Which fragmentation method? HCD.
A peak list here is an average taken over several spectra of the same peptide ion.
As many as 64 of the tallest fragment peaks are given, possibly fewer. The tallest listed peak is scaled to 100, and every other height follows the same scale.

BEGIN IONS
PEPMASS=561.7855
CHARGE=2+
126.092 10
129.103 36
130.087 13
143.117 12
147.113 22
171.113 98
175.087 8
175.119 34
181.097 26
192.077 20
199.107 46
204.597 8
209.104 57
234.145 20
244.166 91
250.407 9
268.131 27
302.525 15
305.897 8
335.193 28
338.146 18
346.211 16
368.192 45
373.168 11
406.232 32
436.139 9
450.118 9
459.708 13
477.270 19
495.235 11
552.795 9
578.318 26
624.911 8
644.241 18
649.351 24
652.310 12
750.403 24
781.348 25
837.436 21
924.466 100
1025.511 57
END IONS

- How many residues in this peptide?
  The peptide is 12 residues long.

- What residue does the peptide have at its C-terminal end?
  Residue: lysine (K).

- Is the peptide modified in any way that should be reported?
  No, none.

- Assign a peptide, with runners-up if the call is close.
  PTSSTATAATSK (very strong)

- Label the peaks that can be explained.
  * 924.466 = y10+
* 171.113 = a2+
* 1025.511 = y11+
* 199.107 = b2+
* 129.103 = y1-H2O+
* 406.232 = y4+
* 335.193 = y3+
* 268.131 = b3-H2O+
* 181.097 = b2-H2O+
* 578.318 = y6+
* 649.351 = y7+
* 750.403 = y8+
* 147.113 = y1+
* 837.436 = y9+
* 234.145 = y2+
* 477.270 = y5+
* 130.087 = y1-NH3+
* 373.168 = b4+

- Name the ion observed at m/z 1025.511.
  The ion y11+ accounts for m/z 1025.511: the last 11 residues (TSSTATAATSK), charge 1+.

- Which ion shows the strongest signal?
  At m/z 924.466 the ion is y10+, which denotes the last 10 residues (SSTATAATSK), charge 1+.

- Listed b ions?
  b2 and b4.